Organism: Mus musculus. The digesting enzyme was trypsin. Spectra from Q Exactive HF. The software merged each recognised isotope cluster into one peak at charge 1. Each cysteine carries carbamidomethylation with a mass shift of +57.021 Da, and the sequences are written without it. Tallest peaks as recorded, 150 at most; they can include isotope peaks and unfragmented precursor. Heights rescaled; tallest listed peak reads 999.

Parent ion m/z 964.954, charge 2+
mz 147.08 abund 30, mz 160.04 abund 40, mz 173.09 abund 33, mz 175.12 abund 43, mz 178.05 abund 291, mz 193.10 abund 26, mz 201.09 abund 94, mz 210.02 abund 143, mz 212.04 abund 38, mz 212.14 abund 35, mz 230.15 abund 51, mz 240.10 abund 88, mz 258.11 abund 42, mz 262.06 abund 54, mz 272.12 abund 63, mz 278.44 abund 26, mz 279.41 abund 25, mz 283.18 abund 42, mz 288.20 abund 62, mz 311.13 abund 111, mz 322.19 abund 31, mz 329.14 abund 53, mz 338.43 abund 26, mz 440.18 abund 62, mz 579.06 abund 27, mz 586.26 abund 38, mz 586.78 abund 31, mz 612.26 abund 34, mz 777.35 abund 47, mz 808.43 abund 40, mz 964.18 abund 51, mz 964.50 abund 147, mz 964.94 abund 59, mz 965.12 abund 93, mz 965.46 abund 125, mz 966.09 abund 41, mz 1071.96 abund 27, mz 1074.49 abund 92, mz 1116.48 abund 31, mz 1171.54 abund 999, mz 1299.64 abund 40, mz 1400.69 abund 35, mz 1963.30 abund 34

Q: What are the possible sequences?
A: EQAEATKPPAEACEELR (0.99)

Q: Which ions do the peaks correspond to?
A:
y10+	1171.54
b3-H2O+	311.13
int AE	201.09
y9+	1074.49
b2-H2O+	240.10
int AEA	272.12
y2+	288.20
b4-H2O+	440.18
b3+	329.14
int TK	230.15
y6+	777.35
y1+	175.12
b2+	258.11
y11+	1299.64
y10++	586.26
int TK-H2O	212.14
y12+	1400.69
b6-H2O+	612.26
int AT	173.09

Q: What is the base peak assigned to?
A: For m/z 1171.54, the assignment is y10+: the last 10 residues (PPAEACEELR), charge 1+.

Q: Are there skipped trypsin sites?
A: None present.